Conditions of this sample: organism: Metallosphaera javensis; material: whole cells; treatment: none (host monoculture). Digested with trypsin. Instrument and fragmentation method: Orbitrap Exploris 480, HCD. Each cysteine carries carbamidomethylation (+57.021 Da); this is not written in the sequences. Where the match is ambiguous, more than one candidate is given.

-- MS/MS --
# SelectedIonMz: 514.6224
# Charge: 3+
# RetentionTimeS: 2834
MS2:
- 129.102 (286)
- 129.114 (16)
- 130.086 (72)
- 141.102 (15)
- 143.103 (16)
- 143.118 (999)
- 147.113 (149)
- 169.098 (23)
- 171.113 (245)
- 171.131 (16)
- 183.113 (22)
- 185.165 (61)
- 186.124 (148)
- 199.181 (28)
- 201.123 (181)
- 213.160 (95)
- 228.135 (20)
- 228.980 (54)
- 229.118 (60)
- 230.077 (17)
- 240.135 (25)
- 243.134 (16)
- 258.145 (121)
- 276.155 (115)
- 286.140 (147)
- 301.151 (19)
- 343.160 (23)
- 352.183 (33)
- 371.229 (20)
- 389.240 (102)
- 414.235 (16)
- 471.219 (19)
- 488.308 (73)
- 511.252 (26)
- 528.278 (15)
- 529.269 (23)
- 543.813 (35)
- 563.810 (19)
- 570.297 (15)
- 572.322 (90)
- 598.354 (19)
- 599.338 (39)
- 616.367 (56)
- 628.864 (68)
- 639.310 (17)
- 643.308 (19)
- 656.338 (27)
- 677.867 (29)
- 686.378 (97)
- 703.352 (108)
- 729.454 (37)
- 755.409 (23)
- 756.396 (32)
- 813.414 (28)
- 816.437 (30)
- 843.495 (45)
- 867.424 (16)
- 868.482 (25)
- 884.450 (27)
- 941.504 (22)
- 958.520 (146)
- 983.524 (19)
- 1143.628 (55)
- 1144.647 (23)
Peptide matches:
1) GLDLGKDNLQVLEK - 99%
Modifications: none; Explained intensity: 85%; Bond coverage: 12 of 13
Annotation: 129.10 y_1-H2O | 130.09 y_1-NH3 | 143.12 a_2 | 147.11 y_1 | 171.11 b_2 | 185.17 internal VL-CO | 186.12 internal GK | 201.12 internal LD-CO | 213.16 internal VL | 228.14 internal NL | 229.12 internal LD | 230.08 internal DN | 243.13 internal LE | 258.15 a_3 | 276.16 y_2 | 286.14 b_3 | 301.15 internal GKD | 343.16 internal DNL | 371.23 y_3-H2O | 389.24 y_3 | 414.24 internal DLGK | 471.22 internal DNLQ | 488.31 y_4 | 543.81 y_9++ | 563.81 y_10-NH3++ | 572.32 y_10++ | 598.35 y_5-H2O | 599.34 y_5-NH3 | 616.37 y_5 | 628.86 y_11++ | 677.87 y_12-NH3++ | 686.38 y_12++ | 729.45 y_6 | 813.41 b_8 | 843.50 y_7 | 941.50 y_8-NH3 | 958.52 y_8 | 1143.63 y_10